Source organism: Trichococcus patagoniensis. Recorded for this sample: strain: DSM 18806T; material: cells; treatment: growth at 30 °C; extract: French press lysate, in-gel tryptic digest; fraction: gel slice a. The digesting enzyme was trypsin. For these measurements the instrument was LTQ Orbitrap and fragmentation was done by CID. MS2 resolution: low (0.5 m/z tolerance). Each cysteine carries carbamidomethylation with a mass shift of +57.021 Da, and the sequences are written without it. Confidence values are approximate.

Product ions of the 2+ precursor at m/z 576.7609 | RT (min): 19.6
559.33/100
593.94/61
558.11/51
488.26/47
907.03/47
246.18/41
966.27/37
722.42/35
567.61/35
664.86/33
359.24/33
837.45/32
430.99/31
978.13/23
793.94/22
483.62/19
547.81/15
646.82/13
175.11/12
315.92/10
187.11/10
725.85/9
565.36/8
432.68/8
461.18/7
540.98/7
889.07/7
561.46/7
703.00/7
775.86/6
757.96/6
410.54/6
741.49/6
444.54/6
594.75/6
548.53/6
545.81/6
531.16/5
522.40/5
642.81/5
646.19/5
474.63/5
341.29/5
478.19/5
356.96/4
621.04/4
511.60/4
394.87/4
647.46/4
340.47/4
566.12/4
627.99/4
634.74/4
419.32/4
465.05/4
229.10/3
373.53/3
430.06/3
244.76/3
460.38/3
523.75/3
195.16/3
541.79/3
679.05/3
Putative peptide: ADEDYAEIAR (0.99)
Chemical formula: C48H73N13O20 | Calculated monoisotopic mass: 1151.5095 Da | Error: -1.9 ppm | Explained intensity: 61% | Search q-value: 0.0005 | Taxon: Trichococcus patagoniensis | Observed mass: 1151.507 Da | Order taken from the database: A1-D2
Matched peaks: y5 (559.33) | b5 (593.94) | y4 (488.26) | y2 (246.18) | y8 (966.27) | y6 (722.42) | prec-H2O^2+ (567.61) | y3 (359.24) | y7 (837.45) | b4 (430.99) | b9 (978.13) | b7 (793.94) | y8^2+ (483.62) | y1 (175.11) | b3 (315.92) | b2 (187.11) | b5 isotope (594.75) | y2-NH3 (229.10)